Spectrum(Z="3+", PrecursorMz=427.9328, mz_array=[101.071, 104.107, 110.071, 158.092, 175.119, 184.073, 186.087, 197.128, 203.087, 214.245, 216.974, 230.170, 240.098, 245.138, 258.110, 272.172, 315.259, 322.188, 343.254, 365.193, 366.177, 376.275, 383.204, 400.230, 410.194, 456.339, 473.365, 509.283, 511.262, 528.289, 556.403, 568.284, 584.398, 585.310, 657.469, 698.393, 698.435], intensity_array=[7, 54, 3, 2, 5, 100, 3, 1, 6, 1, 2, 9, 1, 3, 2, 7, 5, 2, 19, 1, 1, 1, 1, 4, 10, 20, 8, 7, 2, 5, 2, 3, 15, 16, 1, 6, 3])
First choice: (tmt)-LLQLGQQPR (0.99)
Elemental formula: C54[13C]4H101N16[15N]O15
Theoretical neutral mass: 1280.7768 Da
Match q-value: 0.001
Neutral mass: 1280.777 Da
Assigned peaks:
  456.339 b2
  343.254 b1
  585.310 y5
  584.398 b3
  230.170 intact tag
  272.172 y2
  101.071 Q immonium
  698.393 y6
  528.289 y4
  175.119 y1
  315.259 a1
  400.230 y3
  568.284 y5-NH3
  556.403 a3
  511.262 y4-NH3
  158.092 y1-NH3
  383.204 y3-NH3

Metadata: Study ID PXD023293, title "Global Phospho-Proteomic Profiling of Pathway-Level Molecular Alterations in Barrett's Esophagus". The sample under study is from Homo sapiens. Sample details: material: esophageal biopsy; multiplexed: Barrett's esophagus, paired adjacent normal and non-Barrett's control biopsies. Protease used: trypsin. The spectra were recorded on Q Exactive HF-X. Peaks come from MaxQuant's processed lists, in which most multiply charged fragments are given as 1+.